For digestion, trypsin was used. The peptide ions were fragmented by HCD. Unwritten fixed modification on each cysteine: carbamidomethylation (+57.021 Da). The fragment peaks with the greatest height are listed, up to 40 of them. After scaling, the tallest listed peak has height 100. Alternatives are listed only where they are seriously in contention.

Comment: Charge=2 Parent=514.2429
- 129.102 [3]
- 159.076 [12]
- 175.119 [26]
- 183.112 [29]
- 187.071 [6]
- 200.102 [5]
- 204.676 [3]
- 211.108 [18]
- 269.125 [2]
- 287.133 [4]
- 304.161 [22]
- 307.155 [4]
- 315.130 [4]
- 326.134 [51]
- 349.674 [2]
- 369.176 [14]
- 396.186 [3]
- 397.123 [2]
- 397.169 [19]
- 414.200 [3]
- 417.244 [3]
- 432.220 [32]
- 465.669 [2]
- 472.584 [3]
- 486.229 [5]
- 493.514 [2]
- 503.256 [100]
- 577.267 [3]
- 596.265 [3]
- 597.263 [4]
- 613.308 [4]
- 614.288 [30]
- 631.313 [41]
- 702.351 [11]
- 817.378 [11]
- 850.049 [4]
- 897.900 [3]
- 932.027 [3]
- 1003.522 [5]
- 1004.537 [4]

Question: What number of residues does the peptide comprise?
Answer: Residue count: 9.

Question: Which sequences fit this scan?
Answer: [Gln->pyro-Glu]-QVDAQAQER
Reliability: near certain, 99%
Next best: none found

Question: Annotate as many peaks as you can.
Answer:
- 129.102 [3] ?
- 159.076 [12] int(DA-28)
- 175.119 [26] y1
- 183.112 [29] a2
- 187.071 [6] int(DA)
- 200.102 [5] int(AQ)
- 204.676 [3] ?
- 211.108 [18] b2
- 269.125 [2] ?
- 287.133 [4] y2-17
- 304.161 [22] y2
- 307.155 [4] y5-18^2
- 315.130 [4] int(DAQ)
- 326.134 [51] b3
- 349.674 [2] ?
- 369.176 [14] a4
- 396.186 [3] ?
- 397.123 [2] ?
- 397.169 [19] b4
- 414.200 [3] int(VDAQ)
- 417.244 [3] ?
- 432.220 [32] y3
- 465.669 [2] ?
- 472.584 [3] ?
- 486.229 [5] y4-17
- 493.514 [2] ?
- 503.256 [100] y4
- 577.267 [3] ?
- 596.265 [3] b6
- 597.263 [4] ?
- 613.308 [4] y5-18
- 614.288 [30] y5-17
- 631.313 [41] y5
- 702.351 [11] y6
- 817.378 [11] y7
- 850.049 [4] ?
- 897.900 [3] ?
- 932.027 [3] ?
- 1003.522 [5] ?
- 1004.537 [4] ?